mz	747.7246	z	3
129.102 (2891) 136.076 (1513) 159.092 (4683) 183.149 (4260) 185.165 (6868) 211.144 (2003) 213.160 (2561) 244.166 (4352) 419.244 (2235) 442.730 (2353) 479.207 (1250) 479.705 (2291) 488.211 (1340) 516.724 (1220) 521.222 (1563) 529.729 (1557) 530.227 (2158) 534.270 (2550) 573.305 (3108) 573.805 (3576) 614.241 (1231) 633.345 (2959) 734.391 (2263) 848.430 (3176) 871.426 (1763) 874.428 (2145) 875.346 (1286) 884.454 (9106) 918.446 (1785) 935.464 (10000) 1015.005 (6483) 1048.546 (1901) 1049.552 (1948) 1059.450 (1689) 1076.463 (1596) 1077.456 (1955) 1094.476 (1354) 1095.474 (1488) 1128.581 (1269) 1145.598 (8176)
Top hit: IVSSLTEEFEYKNVMQVPK
Estimated probability: 60%
Alternative assignments: nothing close
Neutral mass: 2240.152 Da
Ion assignments:
| m/z | ion |
|---|---|
| 129.102 | y1-H2O+ |
| 136.076 | imm Y |
| 185.165 | a2+ |
| 213.160 | b2+ |
| 244.166 | y2+ |
| 871.426 | y14++ |
| 1015.005 | y17++ |
Probable second peptide in the scan: QMYAHFNTTPISNTVDLMR (3+), giving y3+ 419.244, y4+ 534.270, y6+ 734.391, y7+ 848.430, y8+ 935.464, y9+ 1048.546, b9+ 1094.476, y10+ 1145.598

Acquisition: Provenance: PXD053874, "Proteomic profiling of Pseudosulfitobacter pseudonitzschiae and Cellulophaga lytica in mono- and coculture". Species in the dataset: Cellulophaga lytica and Pseudosulfitobacter pseudonitzschiae. Sample details: material: cells from agar colonies; medium: RMAR agar (1.2% agar). The protein sample was treated with trypsin for digestion. MS2 spectra: HCD, acquired on Orbitrap Exploris 480.